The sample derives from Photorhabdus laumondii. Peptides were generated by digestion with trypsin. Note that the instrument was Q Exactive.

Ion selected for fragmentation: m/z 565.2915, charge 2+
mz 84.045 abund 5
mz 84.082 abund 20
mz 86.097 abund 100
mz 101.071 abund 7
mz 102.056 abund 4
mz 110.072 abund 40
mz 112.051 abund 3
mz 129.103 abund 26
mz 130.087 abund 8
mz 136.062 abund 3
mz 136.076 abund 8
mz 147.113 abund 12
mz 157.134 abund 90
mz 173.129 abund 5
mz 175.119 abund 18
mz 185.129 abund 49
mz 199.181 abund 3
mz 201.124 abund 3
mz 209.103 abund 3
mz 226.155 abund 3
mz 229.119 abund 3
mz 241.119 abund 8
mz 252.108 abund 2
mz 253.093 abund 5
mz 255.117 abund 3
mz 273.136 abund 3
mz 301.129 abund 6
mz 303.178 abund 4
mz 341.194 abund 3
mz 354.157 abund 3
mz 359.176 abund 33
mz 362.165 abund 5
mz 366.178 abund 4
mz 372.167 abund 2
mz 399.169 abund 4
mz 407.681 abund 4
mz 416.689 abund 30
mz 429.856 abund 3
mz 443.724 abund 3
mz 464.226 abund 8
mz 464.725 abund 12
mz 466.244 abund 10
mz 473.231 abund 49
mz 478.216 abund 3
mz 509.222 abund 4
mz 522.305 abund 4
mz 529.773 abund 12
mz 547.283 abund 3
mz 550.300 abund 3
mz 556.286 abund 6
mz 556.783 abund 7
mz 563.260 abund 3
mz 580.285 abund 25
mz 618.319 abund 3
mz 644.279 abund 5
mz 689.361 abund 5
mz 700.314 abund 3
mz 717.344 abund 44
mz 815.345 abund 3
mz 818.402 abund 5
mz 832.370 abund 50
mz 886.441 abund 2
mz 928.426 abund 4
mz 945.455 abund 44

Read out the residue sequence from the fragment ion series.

Neutral precursor mass: 1128.568 Da, from m/z 565.2915 at charge 2+.

For the y series, read from the C-terminus and start from water plus a proton (19.018):
y1 175.119: +156.101 = R
y2 303.178: +128.059 = Q
y3 466.244: +163.066 = Y
y4 580.285: +114.041 = N
y5 717.344: +137.059 = H
y6 832.370: +115.026 = D
y7 945.455: +113.085 = L/I
From the last y ion to the whole peptide (MH+): 184.12 = a gap that fits A + L/I (order open)

Here is the b series, read from the N-terminus and starting from a proton (1.007):
b2 185.129: +184.122 = a gap that fits A + L/I (order open)
b ion 550.300: +365.171 = a gap (residues unknown)

What the steps support is [184.122 Da]LDHNYQR; they leave the rest open. L stands for leucine or isoleucine, which have the same mass.

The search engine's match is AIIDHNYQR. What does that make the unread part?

AI weighs 184.121, for the gap of 184.122.
Its calculated mass is 1128.568 Da, and the precursor gives 1128.568.

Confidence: very high, 99%
Assignments: 84.045 (Q-NH3 immonium) | 86.097 (L/I immonium) | 101.071 (Q immonium) | 110.072 (H immonium) | 136.076 (Y immonium) | 157.134 (a2) | 175.119 (y1) | 185.129 (b2) | 201.124 (int. ID-CO) | 229.119 (int. ID) | 252.108 (int. HN) | 253.093 (int. DH) | 303.178 (y2) | 359.176 (y5++) | 366.178 (int. IDH) | 407.681 (y6-H2O++) | 416.689 (y6++) | 464.226 (y7-H2O++) | 466.244 (y3) | 473.231 (y7++) | 522.305 (a5) | 529.773 (y8++) | 550.300 (b5) | 556.286 (prec-H2O++) | 556.783 (prec-NH3++) | 563.260 (y4-NH3) | 580.285 (y4) | 700.314 (y5-NH3) | 717.344 (y5) | 815.345 (y6-NH3) | 832.370 (y6) | 928.426 (y7-NH3) | 945.455 (y7)